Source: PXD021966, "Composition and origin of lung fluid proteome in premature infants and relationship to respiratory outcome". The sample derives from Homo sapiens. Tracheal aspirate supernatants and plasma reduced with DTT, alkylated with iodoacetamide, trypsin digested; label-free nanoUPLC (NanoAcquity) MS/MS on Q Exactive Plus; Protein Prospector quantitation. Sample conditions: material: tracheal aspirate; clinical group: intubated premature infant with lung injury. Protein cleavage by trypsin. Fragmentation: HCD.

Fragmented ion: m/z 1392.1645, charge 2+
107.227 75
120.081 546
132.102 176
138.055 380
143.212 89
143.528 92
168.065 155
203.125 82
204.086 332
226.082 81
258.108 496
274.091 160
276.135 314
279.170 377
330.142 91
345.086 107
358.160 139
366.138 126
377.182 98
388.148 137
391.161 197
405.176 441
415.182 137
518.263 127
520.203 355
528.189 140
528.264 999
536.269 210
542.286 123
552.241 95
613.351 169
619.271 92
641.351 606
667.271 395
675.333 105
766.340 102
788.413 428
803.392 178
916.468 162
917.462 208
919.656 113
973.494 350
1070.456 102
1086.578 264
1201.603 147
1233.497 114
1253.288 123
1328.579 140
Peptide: AVIDEIFQGLDANQDEQVDFQEFI
Confidence: 0.90
Chemical formula: C124H183N29O44
Theoretical neutral mass: 2782.2974 Da
Error: +6.1 ppm
Explained intensity: 62%
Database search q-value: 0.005
Termini: one end was not made by the enzyme
Residues whose order the peaks leave open: A1-E5, A12-F20, Q21-E22
Peak assignments: {"imm. F": 120.08, "y1": 132.10, "int(EQ)": 258.11, "int(FQ)": 276.14, "y2": 279.17, "int(IDE)": 358.16, "int(DFQ)": 391.16, "int(FQE)": 405.18, "y4-H2O": 518.26, "int(DFQE)": 520.20, "b5": 528.26, "y4": 536.27, "int(FQEF)": 552.24, "a6": 613.35, "b6": 641.35, "b7": 788.41, "b8": 916.47, "b9": 973.49, "b10": 1086.58, "b11": 1201.60}